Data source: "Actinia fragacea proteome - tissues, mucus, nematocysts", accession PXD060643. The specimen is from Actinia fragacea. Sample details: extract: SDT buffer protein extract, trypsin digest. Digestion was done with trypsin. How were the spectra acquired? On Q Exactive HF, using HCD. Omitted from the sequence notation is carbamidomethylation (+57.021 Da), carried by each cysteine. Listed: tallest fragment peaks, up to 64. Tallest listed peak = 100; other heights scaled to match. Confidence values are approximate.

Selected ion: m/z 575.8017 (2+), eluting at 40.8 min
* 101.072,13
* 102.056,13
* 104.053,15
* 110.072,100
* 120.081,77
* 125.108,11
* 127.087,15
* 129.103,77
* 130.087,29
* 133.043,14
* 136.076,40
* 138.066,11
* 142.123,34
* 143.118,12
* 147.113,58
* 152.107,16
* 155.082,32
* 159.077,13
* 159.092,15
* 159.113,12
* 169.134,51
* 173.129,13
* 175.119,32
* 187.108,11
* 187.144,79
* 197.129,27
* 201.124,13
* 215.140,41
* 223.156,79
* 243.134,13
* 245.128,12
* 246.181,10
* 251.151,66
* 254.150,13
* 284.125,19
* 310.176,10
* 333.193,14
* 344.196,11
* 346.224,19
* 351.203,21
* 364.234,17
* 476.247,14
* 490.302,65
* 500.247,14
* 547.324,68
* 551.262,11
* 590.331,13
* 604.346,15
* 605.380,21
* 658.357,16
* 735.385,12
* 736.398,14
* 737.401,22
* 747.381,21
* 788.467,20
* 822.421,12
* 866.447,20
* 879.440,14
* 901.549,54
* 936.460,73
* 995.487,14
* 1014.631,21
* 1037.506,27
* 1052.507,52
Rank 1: LTGGSMNPFVK (high, 99%)
Modifications: none
Chemical formula: C51H83N13O15S
Calculated mass: 1149.5852 Da
Error: +3.1 ppm
Bond coverage: 9 of 10
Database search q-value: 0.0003
Protein: alanine transaminase (LOC116300404, A0A6P8ICA3)
Position in protein: 40-50
Precursor neutral mass: 1149.589 Da
Specificity: one end was not made by the enzyme
Peak identities:
* 101.072,13 (unknown)
* 102.056,13 (unknown)
* 104.053,15 (imm. M)
* 110.072,100 (unknown)
* 120.081,77 (imm. F)
* 125.108,11 (unknown)
* 127.087,15 (unknown)
* 129.103,77 (y_1-H2O)
* 130.087,29 (y_1-NH3)
* 133.043,14 (unknown)
* 136.076,40 (unknown)
* 138.066,11 (unknown)
* 142.123,34 (unknown)
* 143.118,12 (unknown)
* 147.113,58 (y_1)
* 152.107,16 (unknown)
* 155.082,32 (unknown)
* 159.077,13 (unknown)
* 159.092,15 (unknown)
* 159.113,12 (unknown)
* 169.134,51 (unknown)
* 173.129,13 (unknown)
* 175.119,32 (unknown)
* 187.108,11 (unknown)
* 187.144,79 (a_2)
* 197.129,27 (b_2-H2O)
* 201.124,13 (unknown)
* 215.140,41 (b_2)
* 223.156,79 (unknown)
* 243.134,13 (unknown)
* 245.128,12 (unknown)
* 246.181,10 (y_2)
* 251.151,66 (unknown)
* 254.150,13 (b_3-H2O)
* 284.125,19 (unknown)
* 310.176,10 (unknown)
* 333.193,14 (unknown)
* 344.196,11 (PFV internal)
* 346.224,19 (unknown)
* 351.203,21 (unknown)
* 364.234,17 (unknown)
* 476.247,14 (unknown)
* 490.302,65 (y_4)
* 500.247,14 (unknown)
* 547.324,68 (unknown)
* 551.262,11 (unknown)
* 590.331,13 (unknown)
* 604.346,15 (y_5)
* 605.380,21 (unknown)
* 658.357,16 (unknown)
* 735.385,12 (y_6)
* 736.398,14 (unknown)
* 737.401,22 (unknown)
* 747.381,21 (unknown)
* 788.467,20 (unknown)
* 822.421,12 (y_7)
* 866.447,20 (unknown)
* 879.440,14 (y_8)
* 901.549,54 (unknown)
* 936.460,73 (y_9)
* 995.487,14 (unknown)
* 1014.631,21 (unknown)
* 1037.506,27 (y_10)
* 1052.507,52 (unknown)